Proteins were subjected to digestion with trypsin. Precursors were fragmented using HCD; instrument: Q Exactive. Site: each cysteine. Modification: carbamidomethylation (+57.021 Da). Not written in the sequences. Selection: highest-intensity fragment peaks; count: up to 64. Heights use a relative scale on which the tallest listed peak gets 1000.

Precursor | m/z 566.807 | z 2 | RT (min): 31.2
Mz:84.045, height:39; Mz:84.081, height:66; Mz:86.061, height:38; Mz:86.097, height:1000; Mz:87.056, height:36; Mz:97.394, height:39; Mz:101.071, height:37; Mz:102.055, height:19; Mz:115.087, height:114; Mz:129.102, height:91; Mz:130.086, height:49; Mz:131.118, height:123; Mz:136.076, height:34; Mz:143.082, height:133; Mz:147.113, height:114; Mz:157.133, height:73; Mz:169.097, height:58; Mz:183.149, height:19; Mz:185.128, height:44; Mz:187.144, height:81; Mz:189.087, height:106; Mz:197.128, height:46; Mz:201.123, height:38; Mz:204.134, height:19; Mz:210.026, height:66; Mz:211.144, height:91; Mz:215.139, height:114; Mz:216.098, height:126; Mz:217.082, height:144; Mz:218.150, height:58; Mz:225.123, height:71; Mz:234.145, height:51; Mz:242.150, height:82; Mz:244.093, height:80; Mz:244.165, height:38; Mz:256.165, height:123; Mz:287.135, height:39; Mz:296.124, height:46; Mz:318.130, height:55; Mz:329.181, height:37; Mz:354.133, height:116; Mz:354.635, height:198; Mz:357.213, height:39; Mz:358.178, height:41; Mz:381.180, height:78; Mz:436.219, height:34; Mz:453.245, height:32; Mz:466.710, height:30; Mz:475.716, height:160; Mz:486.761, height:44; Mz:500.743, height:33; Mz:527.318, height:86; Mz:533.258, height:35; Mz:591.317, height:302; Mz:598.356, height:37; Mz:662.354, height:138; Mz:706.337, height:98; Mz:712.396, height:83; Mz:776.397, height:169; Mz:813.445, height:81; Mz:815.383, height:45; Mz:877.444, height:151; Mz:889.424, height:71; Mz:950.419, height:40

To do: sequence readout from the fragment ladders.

The precursor ion at m/z 566.807 carries charge 2+, so its neutral mass is 1131.599 Da.

Starting from water plus a proton (19.018), the y series reads from the C-terminus:
y1 147.113: +128.095 = K
y2 234.145: +87.032 = S
y3 381.180: +147.035 = M(+15.99)
y5 591.317: +210.137 = a gap consistent with L/I + P
y6 662.354: +71.037 = A
y7 776.397: +114.043 = N
y8 877.444: +101.047 = T
Spacing between the final y ion and MH+: 255.16 = a gap consistent with R + V

b ions in order from the N-terminus, measured from a proton (1.007):
b2 143.082: +142.075 = perhaps A + A
b3 256.165: +113.083 = L/I
b4 357.213: +101.048 = T

Result: <gap 142.075>LTNA<gap 210.137>M[Oxidation]SK, incomplete where a mass is shown. L is written for L/I.

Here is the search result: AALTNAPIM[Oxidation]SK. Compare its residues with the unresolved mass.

142.075: AA, 142.074 by calculation
210.137: PI, 210.137 by calculation
Calculated mass 1131.596 Da; observed 1131.599 Da.

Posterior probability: 99%
Ions assigned: 84.081: immonium K-17 | 86.097: immonium L/I | 87.056: immonium N | 115.087: a2 | 129.102: y1-18 | 130.086: y1-17 | 143.082: b2 | 147.113: y1 | 157.133: internal-AL-28 | 169.097: internal-AP | 183.149: internal-PI-28 | 185.128: internal-AL | 187.144: internal-LT-28 | 197.128: internal-LT-18 | 211.144: internal-PI | 215.139: internal-LT | 216.098: internal-TN | 234.145: y2 | 256.165: b3 | 287.135: internal-TNA | 329.181: internal-LTN | 357.213: b4 | 358.178: internal-PIM[Oxidation] | 381.180: y3 | 453.245: b5-18 | 486.761: y9-18^2+ | 527.318: y5-64 | 591.317: y5 | 598.356: y6-64 | 662.354: y6 | 712.396: y7-64 | 776.397: y7 | 813.445: y8-64 | 877.444: y8